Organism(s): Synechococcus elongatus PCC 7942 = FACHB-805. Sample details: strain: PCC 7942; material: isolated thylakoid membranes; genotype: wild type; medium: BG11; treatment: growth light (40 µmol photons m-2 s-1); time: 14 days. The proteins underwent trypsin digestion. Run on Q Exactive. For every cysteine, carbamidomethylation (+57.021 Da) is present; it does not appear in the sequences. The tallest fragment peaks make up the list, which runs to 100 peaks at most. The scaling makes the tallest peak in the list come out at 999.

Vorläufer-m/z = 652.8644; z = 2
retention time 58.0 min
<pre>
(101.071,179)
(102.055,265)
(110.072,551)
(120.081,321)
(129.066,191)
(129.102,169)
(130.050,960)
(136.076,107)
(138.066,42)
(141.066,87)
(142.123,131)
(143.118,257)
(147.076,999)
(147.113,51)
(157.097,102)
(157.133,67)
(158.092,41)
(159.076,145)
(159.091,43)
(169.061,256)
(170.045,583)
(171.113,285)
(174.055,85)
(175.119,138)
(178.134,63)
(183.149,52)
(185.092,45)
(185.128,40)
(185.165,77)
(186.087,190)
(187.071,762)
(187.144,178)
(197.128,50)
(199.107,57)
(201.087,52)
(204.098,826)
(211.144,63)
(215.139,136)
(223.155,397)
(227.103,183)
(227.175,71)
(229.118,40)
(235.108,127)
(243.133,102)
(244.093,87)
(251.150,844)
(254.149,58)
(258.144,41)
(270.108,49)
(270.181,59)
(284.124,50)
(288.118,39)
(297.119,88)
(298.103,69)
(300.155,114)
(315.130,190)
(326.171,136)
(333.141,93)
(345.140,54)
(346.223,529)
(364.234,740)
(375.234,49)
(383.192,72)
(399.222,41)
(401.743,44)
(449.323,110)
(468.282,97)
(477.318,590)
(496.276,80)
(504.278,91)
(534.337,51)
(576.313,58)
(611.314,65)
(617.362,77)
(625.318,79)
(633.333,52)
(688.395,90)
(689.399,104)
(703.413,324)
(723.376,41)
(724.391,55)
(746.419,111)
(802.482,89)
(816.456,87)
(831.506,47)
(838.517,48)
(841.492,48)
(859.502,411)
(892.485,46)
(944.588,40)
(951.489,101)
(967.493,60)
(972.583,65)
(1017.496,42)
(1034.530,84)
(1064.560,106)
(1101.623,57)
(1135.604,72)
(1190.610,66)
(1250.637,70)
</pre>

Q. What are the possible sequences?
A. HLILPEVGLEGQ
Reliability: 0.99

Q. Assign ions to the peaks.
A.
y1: 147.076
y2: 204.098
y3: 333.141
b2: 251.150
b3: 364.234
b4: 477.318
b6: 703.413
b7: 802.482
b7²⁺: 401.743
b8: 859.502
b9: 972.583
b10: 1101.623
y1-H2O: 129.066
y1-NH3: 130.050
y2-H2O: 186.087
y2-NH3: 187.071
y3-H2O: 315.130
b3-H2O: 346.223
b8-H2O: 841.492
a2: 223.155
a4: 449.323
a8: 831.506
a9: 944.588
internal-VG-CO: 129.102
internal-GL-CO: 143.118
internal-VG: 157.097
internal-GL: 171.113
internal-LP-CO: 183.149
internal-PE-CO: 199.107
internal-LP: 211.144
internal-LE-CO: 215.139
internal-PE: 227.103
internal-LI: 227.175
internal-EV: 229.118
internal-LE: 243.133
internal-VGL: 270.181
internal-GLE: 300.155
internal-PEV: 326.171
internal-PEVG: 383.192
internal-EVGL: 399.222
internal-PEVGL: 496.276
internal-PEVGLE: 625.318
imm Q: 101.071
imm E: 102.055
imm H: 110.072

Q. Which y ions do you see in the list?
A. y1, y2 and y3.